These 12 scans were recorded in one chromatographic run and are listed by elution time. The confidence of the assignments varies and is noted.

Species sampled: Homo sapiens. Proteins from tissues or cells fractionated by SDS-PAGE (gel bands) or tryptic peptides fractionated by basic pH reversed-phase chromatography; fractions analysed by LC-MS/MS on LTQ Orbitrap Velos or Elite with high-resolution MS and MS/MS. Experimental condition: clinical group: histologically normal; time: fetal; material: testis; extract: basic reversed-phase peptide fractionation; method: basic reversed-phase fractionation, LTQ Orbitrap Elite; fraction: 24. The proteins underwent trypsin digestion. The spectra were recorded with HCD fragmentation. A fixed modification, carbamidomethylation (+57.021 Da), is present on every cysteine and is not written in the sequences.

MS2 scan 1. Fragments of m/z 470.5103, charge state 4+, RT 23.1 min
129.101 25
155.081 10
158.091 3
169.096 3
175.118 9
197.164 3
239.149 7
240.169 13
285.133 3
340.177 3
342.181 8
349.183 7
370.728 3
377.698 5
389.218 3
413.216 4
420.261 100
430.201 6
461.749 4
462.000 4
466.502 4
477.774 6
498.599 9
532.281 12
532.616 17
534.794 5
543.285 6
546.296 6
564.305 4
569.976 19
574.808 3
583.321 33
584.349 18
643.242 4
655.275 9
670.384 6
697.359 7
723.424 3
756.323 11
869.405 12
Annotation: y1 = 175.118 | y5 = 584.349 | y6++ = 370.728 | y7++ = 420.261 | y8++ = 477.774 | y9++ = 534.794 | y10++ = 583.321 | y10+++ = 389.218 | y13+++ = 498.599 | y14+++ = 532.281 | y15+++ = 569.976 | y1-NH3 = 158.091 | y6-NH3 = 723.424 | y10-NH3++ = 574.808 | b6-NH3 = 697.359 | b6-NH3++ = 349.183 | internal TGRD = 430.201 | y14+++ M+1 = 532.616
Best match: (carb)-KLTGRDPNDVRPIQAR
Conf.: 99%
Measured neutral mass: 1878.012 Da

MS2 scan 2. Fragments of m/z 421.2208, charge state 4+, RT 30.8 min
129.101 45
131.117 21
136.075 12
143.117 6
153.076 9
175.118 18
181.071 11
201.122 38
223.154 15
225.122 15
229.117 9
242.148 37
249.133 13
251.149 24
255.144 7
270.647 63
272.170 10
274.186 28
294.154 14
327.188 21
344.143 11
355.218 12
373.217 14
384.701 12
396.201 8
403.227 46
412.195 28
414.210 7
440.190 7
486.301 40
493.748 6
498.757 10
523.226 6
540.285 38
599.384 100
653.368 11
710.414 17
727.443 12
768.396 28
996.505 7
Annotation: y1 = 175.118 | y2 = 274.186 | y3 = 403.227 | y4 = 540.285 | y4++ = 270.647 | y5 = 653.368 | y5++ = 327.188 | y6 = 768.396 | y6++ = 384.701 | y8 = 996.505 | y8++ = 498.757 | b1 = 181.071 | b2 = 294.154 | a1 = 153.076 | internal DI-CO = 201.122 | internal IH-CO = 223.154 | internal DI = 229.117 | internal IH = 251.149 | internal DID = 344.143 | immonium Y = 136.075
Best match: (carb)-HLYTKDIDIHEVR
Conf.: 99%
Measured neutral mass: 1680.854 Da

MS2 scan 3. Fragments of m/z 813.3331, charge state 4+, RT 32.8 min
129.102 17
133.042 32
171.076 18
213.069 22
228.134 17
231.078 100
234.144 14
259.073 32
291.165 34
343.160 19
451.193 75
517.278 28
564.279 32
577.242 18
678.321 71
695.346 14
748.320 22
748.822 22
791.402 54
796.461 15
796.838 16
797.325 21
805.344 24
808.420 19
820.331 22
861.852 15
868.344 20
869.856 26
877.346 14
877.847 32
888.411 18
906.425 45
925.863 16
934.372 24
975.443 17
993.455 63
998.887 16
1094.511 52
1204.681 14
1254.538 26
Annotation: y2 = 234.144 | y3 = 291.165 | y4 = 451.193 | y5 = 564.279 | y6 = 678.321 | y7 = 791.402 | y8 = 906.425 | y9 = 993.455 | y10 = 1094.511 | y11 = 1254.538 | b14++ = 820.331 | b15++ = 877.346 | b16++ = 934.372 | b17++ = 998.887 | y1-H2O = 129.102 | y8-H2O = 888.411 | y9-H2O = 975.443 | y14-H2O++ = 797.325 | b15-H2O++ = 868.344 | b16-NH3++ = 925.863 | a1 = 133.042 | internal IN = 228.134 | internal IDN = 343.160
Best match: CPPGFTQ(deam)HHTSCIDNNECTSDINLCGSK
Conf.: 75%
Not ruled out: CPPGFTQHHTSCIDN(deam)NECTSDINLCGSK 10%
Same sequence; the site is what is uncertain.
Measured neutral mass: 3249.303 Da

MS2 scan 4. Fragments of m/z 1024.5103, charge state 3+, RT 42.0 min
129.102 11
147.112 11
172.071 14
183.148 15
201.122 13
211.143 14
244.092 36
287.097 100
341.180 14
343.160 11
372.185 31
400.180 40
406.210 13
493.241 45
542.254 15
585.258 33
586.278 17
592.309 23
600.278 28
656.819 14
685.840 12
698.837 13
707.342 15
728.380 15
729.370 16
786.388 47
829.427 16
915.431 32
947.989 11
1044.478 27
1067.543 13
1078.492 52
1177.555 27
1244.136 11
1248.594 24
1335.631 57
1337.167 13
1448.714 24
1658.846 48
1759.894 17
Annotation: y1 = 147.112 | y3 = 406.210 | y4 = 493.241 | y5 = 592.309 | y6 = 729.370 | y7 = 786.388 | y8 = 915.431 | y9 = 1078.492 | y10 = 1177.555 | y11 = 1248.594 | y12 = 1335.631 | y13 = 1448.714 | y15 = 1658.846 | y16 = 1759.894 | y22++ = 1244.136 | b2 = 172.071 | b3 = 287.097 | b4 = 400.180 | b6 = 585.258 | b11++ = 600.278 | b12++ = 656.819 | b13++ = 707.342 | b18++ = 947.989 | y1-H2O = 129.102 | b10-H2O = 1044.478 | a4 = 372.185 | internal PL-CO = 183.148 | internal LS = 201.122 | internal PL = 211.143 | internal PDK = 341.180 | internal DIN = 343.160 | internal PDKHHI = 728.380
Best match: (carb)-GADINAPDKHHITPLLSAVYEGHVSCVK
Conf.: 99%
Measured neutral mass: 3070.509 Da

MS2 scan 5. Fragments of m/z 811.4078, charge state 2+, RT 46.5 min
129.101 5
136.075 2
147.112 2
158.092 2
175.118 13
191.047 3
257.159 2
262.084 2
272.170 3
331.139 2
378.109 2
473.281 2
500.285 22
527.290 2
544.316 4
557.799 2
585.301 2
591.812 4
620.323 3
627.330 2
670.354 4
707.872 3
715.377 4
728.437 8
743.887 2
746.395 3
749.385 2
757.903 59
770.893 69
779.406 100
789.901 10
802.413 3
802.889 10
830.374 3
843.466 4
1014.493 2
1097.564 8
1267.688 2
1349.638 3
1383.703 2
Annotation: y1 = 175.118 | y4 = 473.281 | y5 = 544.316 | y7 = 728.437 | y8 = 843.466 | y9++ = 500.285 | y10++ = 557.799 | b1 = 191.047 | y1-NH3 = 158.092 | y2-NH3 = 257.159 | y5-NH3 = 527.290 | y10-NH3 = 1097.564 | y13-NH3++ = 707.872 | b3-CH4SO = 331.139 | b7-CH4SO = 830.374 | b9-CH4SO = 1014.493 | precursor-CH4SO++ = 779.406 | precursor-NH3++ = 802.889
Best match: (carb)-M(ox)FGIDRDAIAQAVR
Conf.: 99%
Measured neutral mass: 1620.801 Da

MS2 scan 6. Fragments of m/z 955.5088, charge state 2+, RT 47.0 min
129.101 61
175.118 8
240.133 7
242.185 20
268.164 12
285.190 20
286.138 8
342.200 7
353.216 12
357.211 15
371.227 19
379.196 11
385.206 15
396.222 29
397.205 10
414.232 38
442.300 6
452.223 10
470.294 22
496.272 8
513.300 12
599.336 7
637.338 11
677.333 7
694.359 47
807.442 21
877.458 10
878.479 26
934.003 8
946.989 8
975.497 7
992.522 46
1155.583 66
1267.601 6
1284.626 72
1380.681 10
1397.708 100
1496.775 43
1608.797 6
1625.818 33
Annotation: y1 = 175.118 | y3 = 452.223 | y5 = 637.338 | y6 = 694.359 | y7 = 807.442 | y8 = 878.479 | y9 = 992.522 | y10 = 1155.583 | y11 = 1284.626 | y12 = 1397.708 | y13 = 1496.775 | y14 = 1625.818 | y15++ = 877.458 | b2 = 285.190 | b3 = 414.232 | b4 = 513.300 | y6-NH3 = 677.333 | y9-NH3 = 975.497 | y11-NH3 = 1267.601 | y12-NH3 = 1380.681 | y14-NH3 = 1608.797 | b2-NH3 = 268.164 | b3-H2O = 396.222 | b3-NH3 = 397.205 | b4-NH3 = 496.272 | a1 = 129.101 | precursor-NH3++ = 946.989 | internal EVL = 342.200 | internal KEV = 357.211 | internal KEVL = 470.294
Best match: (carb)-LKEVLEYNAIGGKYNR
Conf.: 99%
Measured neutral mass: 1909.003 Da

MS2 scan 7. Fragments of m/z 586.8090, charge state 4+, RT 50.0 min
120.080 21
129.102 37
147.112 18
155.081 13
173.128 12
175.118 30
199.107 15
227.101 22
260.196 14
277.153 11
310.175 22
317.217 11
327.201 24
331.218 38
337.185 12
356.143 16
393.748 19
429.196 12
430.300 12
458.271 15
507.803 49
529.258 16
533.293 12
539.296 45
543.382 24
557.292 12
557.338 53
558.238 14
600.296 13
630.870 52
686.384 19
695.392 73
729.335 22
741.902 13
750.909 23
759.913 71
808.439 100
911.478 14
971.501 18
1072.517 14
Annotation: y1 = 175.118 | y2 = 331.218 | y6++ = 393.748 | y7++ = 458.271 | y8++ = 507.803 | y9++ = 557.338 | y10++ = 630.870 | y11++ = 695.392 | y12++ = 759.913 | y13++ = 808.439 | y13+++ = 539.296 | b4 = 529.258 | b5 = 600.296 | b6 = 729.335 | y11-H2O++ = 686.384 | y12-H2O++ = 750.909 | internal EP-CO = 199.107 | internal EP = 227.101 | internal EPE = 356.143 | internal VEEA = 429.196 | immonium F = 120.080
Best match: (carb)-KVEEAEPEEFVVEKVLDRR
Conf.: 99%
Measured neutral mass: 2343.207 Da

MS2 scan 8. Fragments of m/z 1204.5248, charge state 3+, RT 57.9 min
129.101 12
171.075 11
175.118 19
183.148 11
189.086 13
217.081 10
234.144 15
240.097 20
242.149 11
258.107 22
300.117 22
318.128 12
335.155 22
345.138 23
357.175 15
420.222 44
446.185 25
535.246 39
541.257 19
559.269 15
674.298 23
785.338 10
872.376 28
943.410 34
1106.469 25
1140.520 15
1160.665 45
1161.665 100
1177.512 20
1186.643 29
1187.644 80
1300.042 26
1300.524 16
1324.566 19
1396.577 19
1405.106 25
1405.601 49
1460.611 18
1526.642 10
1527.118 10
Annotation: y2 = 234.144 | y3 = 420.222 | y4 = 535.246 | y6 = 785.338 | y7 = 872.376 | y8 = 943.410 | y9 = 1106.469 | y10 = 1177.512 | y11 = 1324.566 | y22++ = 1300.042 | y24++ = 1405.106 | y26++ = 1526.642 | b2 = 189.086 | b3 = 318.128 | b4 = 446.185 | b5 = 559.269 | b6 = 674.298 | y1-H2O = 129.101 | y24-NH3++ = 1396.577 | y25-NH3++ = 1460.611 | b2-H2O = 171.075 | b3-H2O = 300.117 | b5-H2O = 541.257 | internal SE = 217.081 | internal EQ-H2O = 240.097 | internal QL = 242.149 | internal EQ = 258.107 | internal SEQ = 345.138 | internal QLD = 357.175 | y24++ M+1 = 1405.601
Best match: TSEQLDQPISACCFNHNGNIFAYASSYDWSK at M+1
Conf.: 65%
Not ruled out: TSEQLDQPISACCFNHN(deam)GNIFAYASSYDWSK 15%
Measured neutral mass: 3610.553 Da (M+1 peak)

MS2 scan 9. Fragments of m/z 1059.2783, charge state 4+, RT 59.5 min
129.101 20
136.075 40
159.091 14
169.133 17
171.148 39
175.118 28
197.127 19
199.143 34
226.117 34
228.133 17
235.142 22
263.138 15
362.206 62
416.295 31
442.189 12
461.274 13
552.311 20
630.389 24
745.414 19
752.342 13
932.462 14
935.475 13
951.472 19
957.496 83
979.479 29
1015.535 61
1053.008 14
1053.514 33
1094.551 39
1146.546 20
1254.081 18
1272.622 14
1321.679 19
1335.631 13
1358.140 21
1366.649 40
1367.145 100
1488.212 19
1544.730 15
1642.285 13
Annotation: y1 = 175.118 | y3 = 416.295 | y5 = 630.389 | y6 = 745.414 | y8 = 957.496 | y9 = 1094.551 | y11 = 1321.679 | y17++ = 979.479 | y18++ = 1053.008 | y21++ = 1254.081 | y23++ = 1366.649 | y28++ = 1642.285 | b2 = 199.143 | b3 = 362.206 | b4 = 461.274 | y23-NH3++ = 1358.140 | b9-H2O = 932.462 | a2 = 171.148 | internal PV-CO = 169.133 | internal PV = 197.127 | internal QP = 226.117 | internal LN = 228.133 | internal VY-CO = 235.142 | internal VY = 263.138 | internal PQSE = 442.189 | internal PVLNQ = 552.311 | immonium Y = 136.075 | immonium W = 159.091 | y18++ M+1 = 1053.514 | y23++ M+1 = 1367.145
Best match: VVYVSDSVTPVLNQPQSEWFGSTLYDQVHPDDVDKLR at M+1
Conf.: 75%
Not ruled out: VVYVSDSVTPVLN(deam)QPQSEWFGSTLYDQVHPDDVDKLR 5%
The extra dalton could be deamidation or an isotope peak.
Measured neutral mass: 4233.084 Da (M+1 peak)

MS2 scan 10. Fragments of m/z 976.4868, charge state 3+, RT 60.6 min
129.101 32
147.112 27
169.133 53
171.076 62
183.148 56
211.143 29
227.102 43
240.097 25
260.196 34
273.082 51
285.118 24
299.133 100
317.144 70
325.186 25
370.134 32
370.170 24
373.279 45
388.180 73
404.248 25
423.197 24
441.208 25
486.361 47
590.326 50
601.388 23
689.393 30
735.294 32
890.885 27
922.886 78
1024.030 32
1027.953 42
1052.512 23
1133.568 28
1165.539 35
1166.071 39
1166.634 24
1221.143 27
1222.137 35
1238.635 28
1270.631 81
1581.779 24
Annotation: y1 = 147.112 | y2 = 260.196 | y3 = 373.279 | y4 = 486.361 | y5 = 601.388 | y10 = 1238.635 | y13 = 1581.779 | y18++ = 1052.512 | y22++ = 1270.631 | b3 = 317.144 | b4 = 388.180 | y1-H2O = 129.101 | b2-H2O = 171.076 | b3-H2O = 299.133 | b4-H2O = 370.170 | internal PL-CO = 183.148 | internal PL = 211.143 | internal PE = 227.102
Best match: STQAPLPEISNAHSQQM(ox)DDLFDILIK
Conf.: 90%
Measured neutral mass: 2926.439 Da

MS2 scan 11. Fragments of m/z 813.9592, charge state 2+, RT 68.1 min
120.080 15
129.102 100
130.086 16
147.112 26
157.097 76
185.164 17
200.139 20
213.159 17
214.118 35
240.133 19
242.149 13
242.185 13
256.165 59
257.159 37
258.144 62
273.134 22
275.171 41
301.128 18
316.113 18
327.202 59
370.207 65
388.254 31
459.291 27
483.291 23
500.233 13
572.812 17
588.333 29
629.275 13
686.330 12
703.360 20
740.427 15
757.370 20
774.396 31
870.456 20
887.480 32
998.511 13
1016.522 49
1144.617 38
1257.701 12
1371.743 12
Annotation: y1 = 147.112 | y2 = 275.171 | y3 = 388.254 | y4 = 459.291 | y5 = 588.333 | y6 = 703.360 | y7 = 774.396 | y8 = 887.480 | y9 = 1016.522 | y10 = 1144.617 | y10++ = 572.812 | y11 = 1257.701 | y12 = 1371.743 | b1 = 157.097 | b2 = 256.165 | b3 = 370.207 | b4 = 483.291 | b6 = 740.427 | y1-NH3 = 130.086 | y2-H2O = 257.159 | y2-NH3 = 258.144 | y6-NH3 = 686.330 | y7-NH3 = 757.370 | y8-NH3 = 870.456 | y9-H2O = 998.511 | a1 = 129.102 | internal VN = 214.118 | internal LQ = 242.149 | internal LK = 242.185 | internal ADE = 316.113 | internal VNL = 327.202
Best match: (carb)-LVNLKELADEALQK
Conf.: 99%
Measured neutral mass: 1625.904 Da

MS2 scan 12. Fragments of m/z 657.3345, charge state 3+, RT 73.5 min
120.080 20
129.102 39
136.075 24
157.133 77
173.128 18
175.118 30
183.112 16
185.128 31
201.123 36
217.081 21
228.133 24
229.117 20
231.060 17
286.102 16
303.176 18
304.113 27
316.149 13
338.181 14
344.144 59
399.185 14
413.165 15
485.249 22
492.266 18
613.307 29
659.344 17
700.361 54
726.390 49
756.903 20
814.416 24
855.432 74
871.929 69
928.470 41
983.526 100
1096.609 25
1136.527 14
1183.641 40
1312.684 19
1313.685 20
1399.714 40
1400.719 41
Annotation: y1 = 175.118 | y2 = 338.181 | y3 = 485.249 | y4 = 613.307 | y5 = 726.390 | y6 = 855.432 | y7 = 983.526 | y7++ = 492.266 | y8 = 1096.609 | y9 = 1183.641 | y10 = 1312.684 | y11 = 1399.714 | y11++ = 700.361 | y12++ = 756.903 | y13++ = 814.416 | y14++ = 871.929 | y15++ = 928.470 | b2 = 228.133 | internal IS-CO = 173.128 | internal IS-H2O = 183.112 | internal IS = 201.123 | internal SE = 217.081 | internal LD = 229.117 | internal DD = 231.060 | internal SES-H2O = 286.102 | internal SES = 304.113 | internal DIS = 316.149 | internal LDD = 344.144 | immonium F = 120.080 | immonium Y = 136.075 | y10 M+1 = 1313.685 | y11 M+1 = 1400.719
Best match: (carb)-ALDDISESIKELQFYR
Conf.: 99%
Measured neutral mass: 1968.982 Da